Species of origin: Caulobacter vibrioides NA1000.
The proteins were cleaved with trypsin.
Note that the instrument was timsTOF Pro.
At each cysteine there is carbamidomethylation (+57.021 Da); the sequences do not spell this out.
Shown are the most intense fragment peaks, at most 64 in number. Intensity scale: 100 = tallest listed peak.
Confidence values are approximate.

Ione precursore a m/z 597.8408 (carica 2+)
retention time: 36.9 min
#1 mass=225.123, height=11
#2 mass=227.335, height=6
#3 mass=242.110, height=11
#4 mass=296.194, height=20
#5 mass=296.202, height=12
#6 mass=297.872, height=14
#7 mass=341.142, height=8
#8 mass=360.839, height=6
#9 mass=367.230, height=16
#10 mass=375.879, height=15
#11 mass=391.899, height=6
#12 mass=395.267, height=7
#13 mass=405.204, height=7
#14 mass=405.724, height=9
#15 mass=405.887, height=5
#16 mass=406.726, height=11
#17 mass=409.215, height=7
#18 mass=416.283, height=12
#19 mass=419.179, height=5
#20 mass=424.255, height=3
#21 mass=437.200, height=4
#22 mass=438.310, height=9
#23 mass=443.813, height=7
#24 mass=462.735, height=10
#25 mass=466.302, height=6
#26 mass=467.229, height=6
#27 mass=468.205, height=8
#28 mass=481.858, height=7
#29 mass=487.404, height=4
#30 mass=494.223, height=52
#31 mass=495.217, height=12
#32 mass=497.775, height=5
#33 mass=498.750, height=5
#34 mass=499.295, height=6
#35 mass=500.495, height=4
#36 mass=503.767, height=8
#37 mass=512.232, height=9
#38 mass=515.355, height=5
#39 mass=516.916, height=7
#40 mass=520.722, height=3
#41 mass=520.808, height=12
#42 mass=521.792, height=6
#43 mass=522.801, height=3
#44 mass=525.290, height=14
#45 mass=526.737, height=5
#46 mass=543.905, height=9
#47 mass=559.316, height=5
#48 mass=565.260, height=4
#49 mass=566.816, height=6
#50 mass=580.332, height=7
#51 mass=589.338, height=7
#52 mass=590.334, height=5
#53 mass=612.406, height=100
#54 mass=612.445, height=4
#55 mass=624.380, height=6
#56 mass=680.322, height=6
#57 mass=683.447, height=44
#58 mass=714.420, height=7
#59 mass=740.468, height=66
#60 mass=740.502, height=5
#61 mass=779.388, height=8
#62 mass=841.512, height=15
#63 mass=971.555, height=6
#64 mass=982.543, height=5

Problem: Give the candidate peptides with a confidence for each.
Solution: {"[Gln->pyro-Glu]-QLETGAPVVVAK": "confident, 99%"}

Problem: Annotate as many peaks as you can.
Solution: y4 416.28, y5 515.36, y6 612.41, y7 683.45, y8 740.47, y9 841.51, b2 225.12, b5 512.23, b7 680.32, b8 779.39, b4-H2O 437.20, b5-H2O 494.22, b6-H2O 565.26, internal PVV 296.19, internal APVV 367.23, internal PVVV 395.27, internal PVVVA 466.30